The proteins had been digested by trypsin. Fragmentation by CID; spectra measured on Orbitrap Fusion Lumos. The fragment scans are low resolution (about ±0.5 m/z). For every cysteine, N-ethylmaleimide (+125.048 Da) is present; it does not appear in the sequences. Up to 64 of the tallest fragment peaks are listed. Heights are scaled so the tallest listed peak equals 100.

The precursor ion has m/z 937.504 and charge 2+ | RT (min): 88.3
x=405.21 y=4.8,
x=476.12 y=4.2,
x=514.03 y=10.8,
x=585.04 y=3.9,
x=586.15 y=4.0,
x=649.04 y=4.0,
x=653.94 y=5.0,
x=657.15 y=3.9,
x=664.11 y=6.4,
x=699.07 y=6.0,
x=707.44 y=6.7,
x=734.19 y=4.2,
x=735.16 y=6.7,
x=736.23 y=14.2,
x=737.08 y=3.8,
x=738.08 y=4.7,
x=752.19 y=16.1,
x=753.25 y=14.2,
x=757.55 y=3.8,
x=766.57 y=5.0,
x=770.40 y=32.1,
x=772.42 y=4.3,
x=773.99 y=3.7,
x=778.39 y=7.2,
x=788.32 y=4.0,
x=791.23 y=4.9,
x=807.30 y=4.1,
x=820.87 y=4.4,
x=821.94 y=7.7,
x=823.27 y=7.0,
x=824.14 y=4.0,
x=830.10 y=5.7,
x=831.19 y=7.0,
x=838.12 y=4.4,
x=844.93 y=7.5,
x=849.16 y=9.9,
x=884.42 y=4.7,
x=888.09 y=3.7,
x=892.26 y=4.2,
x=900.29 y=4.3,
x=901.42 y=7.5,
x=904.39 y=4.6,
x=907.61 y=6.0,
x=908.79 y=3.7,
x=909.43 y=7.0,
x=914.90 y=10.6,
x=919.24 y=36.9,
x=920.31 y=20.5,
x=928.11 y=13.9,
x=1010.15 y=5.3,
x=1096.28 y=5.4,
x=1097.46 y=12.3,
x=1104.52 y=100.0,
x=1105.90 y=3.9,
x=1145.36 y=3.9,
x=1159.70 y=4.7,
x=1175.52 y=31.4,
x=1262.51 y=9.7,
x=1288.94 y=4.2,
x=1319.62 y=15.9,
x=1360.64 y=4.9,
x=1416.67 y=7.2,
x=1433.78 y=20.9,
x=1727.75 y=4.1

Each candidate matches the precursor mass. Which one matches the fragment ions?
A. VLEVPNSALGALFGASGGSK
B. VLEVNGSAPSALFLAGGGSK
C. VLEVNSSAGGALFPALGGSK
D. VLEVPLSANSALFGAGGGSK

B, peptide VLEVNGSAPSALFLAGGGSK. Matched b and y fragment ions: 7 for A, 16 for B, 8 for C and 9 for D.

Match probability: 0.99
Peaks accounted for: 405.21 y(5), 476.12 y(6), 699.07 b(7), 736.23 y(8), 737.08 y(8)+i, 752.19 b(8)-18, 770.40 b(8), 849.16 y(9) or b(9)-18, 888.09 y(19)(2+), 928.11 precursor-18(2+), 1104.52 y(12), 1175.52 y(13), 1262.51 y(14), 1319.62 y(15), 1416.67 y(16)-17, 1433.78 y(16), 1727.75 b(19)